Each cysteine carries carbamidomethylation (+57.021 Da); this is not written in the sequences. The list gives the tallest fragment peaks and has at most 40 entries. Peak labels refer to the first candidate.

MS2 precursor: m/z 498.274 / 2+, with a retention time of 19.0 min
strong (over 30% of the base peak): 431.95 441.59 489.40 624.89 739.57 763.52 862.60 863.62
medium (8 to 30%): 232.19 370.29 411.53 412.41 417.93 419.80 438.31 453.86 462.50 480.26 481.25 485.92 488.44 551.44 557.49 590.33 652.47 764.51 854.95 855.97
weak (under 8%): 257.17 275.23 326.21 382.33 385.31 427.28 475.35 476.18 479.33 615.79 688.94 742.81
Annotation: {"275.23": "y(2)", "326.21": "b(3)-H2O", "370.29": "y(3)-H2O or y(6)++", "419.80": "y(7)++", "427.28": "b(4)-H2O", "489.40": "prec-H2O++", "551.44": "y(4)", "590.33": "b(5)-H2O", "652.47": "y(5)", "739.57": "y(6)"}
Candidates:
#1 (fo)-EVSTYIKK [70%]
#2 none of these [30%]

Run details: Organism: Homo sapiens. Proteins were proteolysed with trypsin. Note that the data were acquired on LTQ Orbitrap Elite with CID fragmentation. Expect fragment mass errors of up to 0.5 m/z.